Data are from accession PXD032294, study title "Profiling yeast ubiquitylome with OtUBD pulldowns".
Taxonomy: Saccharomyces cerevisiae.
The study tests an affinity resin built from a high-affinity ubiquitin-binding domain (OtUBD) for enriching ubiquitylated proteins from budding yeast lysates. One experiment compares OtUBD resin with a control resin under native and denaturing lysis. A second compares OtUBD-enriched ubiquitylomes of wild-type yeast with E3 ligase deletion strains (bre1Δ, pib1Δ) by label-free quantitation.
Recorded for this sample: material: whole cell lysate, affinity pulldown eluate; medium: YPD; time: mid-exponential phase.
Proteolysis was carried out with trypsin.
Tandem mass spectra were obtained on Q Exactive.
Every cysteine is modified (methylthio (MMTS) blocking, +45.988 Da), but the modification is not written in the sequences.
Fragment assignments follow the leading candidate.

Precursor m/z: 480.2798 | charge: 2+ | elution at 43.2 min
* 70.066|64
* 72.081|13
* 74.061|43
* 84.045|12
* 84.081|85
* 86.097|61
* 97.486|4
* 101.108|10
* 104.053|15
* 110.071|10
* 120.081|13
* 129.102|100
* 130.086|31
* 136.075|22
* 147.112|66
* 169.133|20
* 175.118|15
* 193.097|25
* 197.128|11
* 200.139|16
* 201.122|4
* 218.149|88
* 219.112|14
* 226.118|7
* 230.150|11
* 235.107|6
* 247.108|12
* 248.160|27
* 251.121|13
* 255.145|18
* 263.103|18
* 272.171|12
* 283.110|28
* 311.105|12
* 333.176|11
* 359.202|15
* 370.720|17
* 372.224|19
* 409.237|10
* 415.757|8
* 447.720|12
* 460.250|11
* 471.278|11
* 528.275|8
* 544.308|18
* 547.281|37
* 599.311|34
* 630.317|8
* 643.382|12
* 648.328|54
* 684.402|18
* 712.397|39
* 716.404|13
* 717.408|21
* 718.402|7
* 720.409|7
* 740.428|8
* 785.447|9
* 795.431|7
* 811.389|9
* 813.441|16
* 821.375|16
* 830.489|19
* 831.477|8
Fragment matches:
* 74.06 = T immonium
* 84.05 = E-H2O immonium
* 84.08 = K-NH3 immonium
* 86.10 = L/I immonium
* 101.11 = K immonium
* 129.10 = y1-H2O
* 130.09 = y1-NH3
* 147.11 = y1
* 230.15 = y2-H2O
* 248.16 = y2
* 415.76 = y7^2
* 471.28 = precursor-H2O^2
* 528.28 = b4
* 599.31 = b5
* 684.40 = a6
* 712.40 = b6
* 785.45 = a7
* 795.43 = b7-H2O
* 813.44 = b7
Sequences that fit:
* ERLEALTK: secure, 98%
Molecular formula: C41H74N12O14
Precursor mass error: +0.3 ppm
Intensity explained: 43%
Cleavages seen: 5 of 7
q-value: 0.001
Taxon: Saccharomyces cerevisiae
Neutral mass: 958.545 Da
Stretches of unproven order: R2-E4